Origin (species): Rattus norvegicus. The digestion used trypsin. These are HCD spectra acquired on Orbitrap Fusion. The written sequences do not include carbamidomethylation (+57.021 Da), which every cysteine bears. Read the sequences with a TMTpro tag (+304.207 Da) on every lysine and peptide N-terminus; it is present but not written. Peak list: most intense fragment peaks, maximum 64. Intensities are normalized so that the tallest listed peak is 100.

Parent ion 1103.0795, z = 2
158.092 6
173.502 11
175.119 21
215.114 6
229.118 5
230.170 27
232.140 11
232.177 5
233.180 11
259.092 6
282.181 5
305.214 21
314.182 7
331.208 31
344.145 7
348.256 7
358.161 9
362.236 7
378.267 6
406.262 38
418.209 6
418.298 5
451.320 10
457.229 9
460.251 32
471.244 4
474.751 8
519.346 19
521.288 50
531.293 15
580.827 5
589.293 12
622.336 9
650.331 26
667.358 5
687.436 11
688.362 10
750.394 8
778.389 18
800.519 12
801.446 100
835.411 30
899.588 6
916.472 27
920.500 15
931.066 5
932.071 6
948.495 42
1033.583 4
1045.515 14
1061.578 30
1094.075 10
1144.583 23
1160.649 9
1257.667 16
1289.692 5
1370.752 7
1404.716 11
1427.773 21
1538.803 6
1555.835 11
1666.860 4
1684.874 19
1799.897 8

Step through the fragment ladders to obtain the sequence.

The precursor at m/z 1103.0795 with charge 2+ has a neutral mass of 2204.144 Da.

y ions in order from the C-terminus, measured from water plus a proton (19.018):
y1 175.119: +156.101 = R
y2 232.140: +57.021 = G
y3 331.208: +99.068 = V
y4 460.251: +129.043 = E
y5 589.293: +129.042 = E
y6 688.362: +99.069 = V
y7 801.446: +113.084 = L/I
y8 916.472: +115.026 = D
y9 1045.515: +129.043 = E
y10 1144.583: +99.068 = V
y11 1257.667: +113.084 = L/I
y12 1370.752: +113.085 = L/I
y13 1427.773: +57.021 = G
y14 1555.835: +128.062 = Q
y15 1684.874: +129.039 = E
y16 1799.897: +115.023 = D
Intact peptide (MH+) less the final y ion: 405.25 = T with the terminal +304.21

We read the b series from the N-terminus, starting from a proton (1.007):
b1 406.262: +405.255 = T with the terminal +304.21
b2 521.288: +115.026 = D
b3 650.331: +129.043 = E
b4 778.389: +128.058 = Q
b5 835.411: +57.022 = G
b6 948.495: +113.084 = L/I
b7 1061.578: +113.083 = L/I
b8 1160.649: +99.071 = V
b9 1289.692: +129.043 = E
b10 1404.716: +115.024 = D

matched_peptide = TDEQGLIVEDLVEEVGR; calculated_mass = 2204.150 Da. Note that the steps do not separate L from I.

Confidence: 0.99
Annotated peaks: y_1-NH3 (158.092) | y_1 (175.119) | y_2-NH3 (215.114) | int. VE (229.118) | y_2 (232.140) | int. EE (259.092) | whole tag (305.214) | y_3-NH3 (314.182) | y_3 (331.208) | int. VED (344.145) | int. EDL (358.161) | a_1 (378.267) | b_1 (406.262) | int. IVED (457.229) | y_4 (460.251) | int. LVEE (471.244) | b_2 (521.288) | y_5 (589.293) | a_3 (622.336) | b_3 (650.331) | y_6 (688.362) | a_4 (750.394) | b_4 (778.389) | y_7 (801.446) | b_5 (835.411) | y_8 (916.472) | a_6 (920.500) | b_6 (948.495) | a_7 (1033.583) | y_9 (1045.515) | b_7 (1061.578) | p-H2O++ (1094.075) | y_10 (1144.583) | b_8 (1160.649) | y_11 (1257.667) | b_9 (1289.692) | y_12 (1370.752) | b_10 (1404.716) | y_13 (1427.773) | y_14-NH3 (1538.803) | y_14 (1555.835) | y_15-H2O (1666.860) | y_15 (1684.874) | y_16 (1799.897)